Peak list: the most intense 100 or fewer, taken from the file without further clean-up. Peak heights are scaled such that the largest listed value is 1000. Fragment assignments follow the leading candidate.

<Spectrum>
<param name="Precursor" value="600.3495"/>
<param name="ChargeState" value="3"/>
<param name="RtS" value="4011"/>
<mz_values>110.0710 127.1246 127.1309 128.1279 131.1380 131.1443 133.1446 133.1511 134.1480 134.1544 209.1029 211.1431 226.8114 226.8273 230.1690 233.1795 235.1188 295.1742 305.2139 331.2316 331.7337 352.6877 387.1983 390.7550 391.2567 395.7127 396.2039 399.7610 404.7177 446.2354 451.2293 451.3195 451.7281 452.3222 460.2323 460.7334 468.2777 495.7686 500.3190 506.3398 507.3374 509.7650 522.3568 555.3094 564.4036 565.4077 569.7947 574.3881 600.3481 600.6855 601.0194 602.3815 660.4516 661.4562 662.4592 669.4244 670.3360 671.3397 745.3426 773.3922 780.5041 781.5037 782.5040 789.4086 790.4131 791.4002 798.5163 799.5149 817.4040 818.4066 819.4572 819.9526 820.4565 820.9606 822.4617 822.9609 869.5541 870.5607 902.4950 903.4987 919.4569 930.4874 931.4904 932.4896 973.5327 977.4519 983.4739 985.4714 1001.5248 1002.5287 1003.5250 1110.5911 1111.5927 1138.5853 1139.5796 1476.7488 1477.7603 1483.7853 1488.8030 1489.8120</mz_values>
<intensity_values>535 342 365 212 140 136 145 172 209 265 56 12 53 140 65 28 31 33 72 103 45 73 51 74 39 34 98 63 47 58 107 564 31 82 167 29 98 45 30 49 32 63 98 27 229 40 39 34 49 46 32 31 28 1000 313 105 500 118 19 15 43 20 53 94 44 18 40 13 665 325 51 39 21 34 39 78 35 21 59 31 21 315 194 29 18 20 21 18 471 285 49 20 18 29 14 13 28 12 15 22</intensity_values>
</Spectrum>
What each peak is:
451.32,y1 +K[TMTpro]
564.40,y2 +I
661.46,y3 +P
331.23,y3^2+
798.52,y4 +H
399.76,y4^2+
869.55,y5 +A
468.28,b1 +[TMTpro]-Y
555.31,b2 +S
670.34,b3 +D
817.40,b4 +F
930.49,b5 +I
1001.52,b6 +A
1138.59,b7 +H
569.79,b7^2+
780.50,y4-H2O
789.41,a4
902.50,a5
973.53,a6
1110.59,a7
600.35,precursor^3+
209.10,internal AH
211.14,internal PI
235.12,internal HP
110.07,immonium H
305.21,cleaved tag
127.12,reporter ion
127.13,reporter ion
128.13,reporter ion
131.14,reporter ion
131.14,reporter ion
133.14,reporter ion
133.15,reporter ion
134.15,reporter ion
134.15,reporter ion
331.73,y3^2+ 13C
452.32,y1 13C
565.41,y2 13C
600.69,precursor^3+ 13C
601.02,precursor^3+ 13C2
662.46,y3 13C
671.34,b3 13C
781.50,y4-H2O 13C
790.41,a4 13C
799.51,y4 13C
818.41,b4 13C
870.56,y5 13C
903.50,a5 13C
931.49,b5 13C
932.49,b5 13C2
1002.53,b6 13C
1003.53,b6 13C2
1111.59,a7 13C
1139.58,b7 13C
Peptide call: [TMTpro]-YSDFIAHPIK[TMTpro]
Conf.: almost certain, 99%
Modifications: a TMTpro tag on the N-terminus and a TMTpro tag on K10 | Formula: C73[13C]14H133N15[15N]4O21 | Precursor mass error: -0.4 ppm | Cleavages seen: 9 of 9 | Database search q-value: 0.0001 | Protein match: Chaperone protein HtpG (htpG, P61184) | Residues: 202-211 | Precursor neutral mass: 1798.027 Da

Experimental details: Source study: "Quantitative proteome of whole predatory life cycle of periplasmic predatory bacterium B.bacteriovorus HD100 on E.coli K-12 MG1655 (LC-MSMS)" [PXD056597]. The sample material stems from Bdellovibrio bacteriovorus HD100. Conditions of this sample: strain: HD100 and K-12 MG1655; material: cell pellet; genotype: wild type; medium: Ca/HEPES buffer. Protein digestion was performed with trypsin. Data acquired on Orbitrap Fusion Lumos.